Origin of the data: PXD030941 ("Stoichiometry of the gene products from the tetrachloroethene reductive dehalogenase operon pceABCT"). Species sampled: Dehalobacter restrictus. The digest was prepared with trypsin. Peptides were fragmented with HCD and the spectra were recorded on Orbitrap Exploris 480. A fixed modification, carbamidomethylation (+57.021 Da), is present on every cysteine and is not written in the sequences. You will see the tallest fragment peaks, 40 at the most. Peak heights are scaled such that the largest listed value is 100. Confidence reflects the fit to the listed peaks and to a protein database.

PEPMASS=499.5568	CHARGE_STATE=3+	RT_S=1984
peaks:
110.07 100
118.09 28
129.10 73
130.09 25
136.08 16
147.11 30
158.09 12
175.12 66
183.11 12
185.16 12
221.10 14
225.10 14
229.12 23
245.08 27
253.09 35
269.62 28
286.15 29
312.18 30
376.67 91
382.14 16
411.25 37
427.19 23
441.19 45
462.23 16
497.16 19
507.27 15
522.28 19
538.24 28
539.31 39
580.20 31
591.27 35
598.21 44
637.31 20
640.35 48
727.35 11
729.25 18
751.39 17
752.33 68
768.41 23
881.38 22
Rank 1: DHEDTMQTQVHR
Estimated probability: 0.99
PTMs: none
Elemental formula: C59H93N21O23S
Explained intensity: 47%
Cleavages seen: 10 of 11
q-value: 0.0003
Species: Dehalobacter restrictus
Precursor neutral mass: 1495.649 Da
Peaks accounted for: imm H at 110.07 | y1 at 175.12 | y5 at 640.35 | b5 at 598.21 | y4 at 539.31 | y3 at 411.25 | b2 at 253.09 | b5-H2O at 580.20 | y2 at 312.18 | internal ED at 245.08 | y6 at 768.41 | b4 at 497.16 | y4-NH3 at 522.28 | b6 at 729.25 | y6-NH3 at 751.39 | b3 at 382.14 | a2 at 225.10 | y1-NH3 at 158.09